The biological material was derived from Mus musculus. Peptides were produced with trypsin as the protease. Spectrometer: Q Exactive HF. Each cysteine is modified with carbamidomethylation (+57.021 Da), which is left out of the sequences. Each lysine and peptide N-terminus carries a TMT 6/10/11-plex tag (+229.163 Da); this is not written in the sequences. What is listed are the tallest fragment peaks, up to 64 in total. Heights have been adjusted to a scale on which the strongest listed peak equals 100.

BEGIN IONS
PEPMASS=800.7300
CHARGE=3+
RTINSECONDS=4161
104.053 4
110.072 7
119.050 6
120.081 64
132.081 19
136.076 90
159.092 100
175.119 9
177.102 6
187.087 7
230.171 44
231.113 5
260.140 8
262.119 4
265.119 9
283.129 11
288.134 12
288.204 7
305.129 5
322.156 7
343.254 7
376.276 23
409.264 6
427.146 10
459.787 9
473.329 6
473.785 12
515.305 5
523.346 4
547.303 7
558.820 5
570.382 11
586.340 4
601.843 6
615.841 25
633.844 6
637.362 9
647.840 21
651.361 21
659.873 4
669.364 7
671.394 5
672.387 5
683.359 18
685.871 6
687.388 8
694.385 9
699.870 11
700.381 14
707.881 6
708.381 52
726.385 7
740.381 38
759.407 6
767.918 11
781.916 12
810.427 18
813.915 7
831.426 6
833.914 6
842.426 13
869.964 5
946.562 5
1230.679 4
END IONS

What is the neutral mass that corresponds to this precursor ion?
2399.168 Da, where the mass equals 3 times (m/z − 1.00728).

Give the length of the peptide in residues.
The peptide has 16 residues.

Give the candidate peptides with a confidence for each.
TKEEM[Oxidation]SNANFGFTWYT
Est. probability: 0.99

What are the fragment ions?
104.053 Imm-M, 120.081 Imm-F, 136.076 Imm-Y, 159.092 Imm-W, 230.171 intact tag, 260.140 int. TW-CO, 262.119 int. NF, 265.119 y2-H2O, 283.129 y2, 288.134 int. TW, 409.264 b3 2+, 473.785 b4 2+, 547.303 b5 2+, 647.840 b7 2+, 683.359 b8 2+, 740.381 b9 2+, 813.915 b10 2+, 833.914 b11-NH3 2+, 842.426 b11 2+, 946.562 b4, 1230.679 b7-CH4SO

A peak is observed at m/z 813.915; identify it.
Peak at m/z 813.915, assigned b10 2+: the first 10 residues (TKEEMSNANF), charge 2+.

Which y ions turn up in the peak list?
y2.

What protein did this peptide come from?
NADH dehydrogenase [ubiquinone] 1 alpha subcomplex subunit 13 (Ndufa13, Q9ERS2), residues 129 to 144.

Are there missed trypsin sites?
Count: 1. Location: after K2.